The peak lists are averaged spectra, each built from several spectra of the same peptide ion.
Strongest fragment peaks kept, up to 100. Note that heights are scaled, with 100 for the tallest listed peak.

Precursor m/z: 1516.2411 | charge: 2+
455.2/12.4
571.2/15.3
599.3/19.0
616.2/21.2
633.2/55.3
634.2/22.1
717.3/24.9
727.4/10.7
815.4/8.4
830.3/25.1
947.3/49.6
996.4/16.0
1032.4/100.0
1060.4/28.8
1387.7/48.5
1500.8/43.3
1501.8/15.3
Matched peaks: 717.3 is y8 | 1032.4 is y12 | 1387.7 is y16 | 1500.8 is y17 | 633.2 is b6 | 947.3 is b9 | 1060.4 is b10 | 616.2 is b6-NH3 | 830.3 is b8-H2O | 634.2 is b6 isotope | 1501.8 is y17 isotope
Rank 1: DAM(+15.99)NNASQVLGDISVLGQAVSGNGGLNGSAAK
Probability: 0.60

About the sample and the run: The specimen is from Zea mays. The fragmentation method was HCD. Fragment m/z values are accurate only to about 0.5.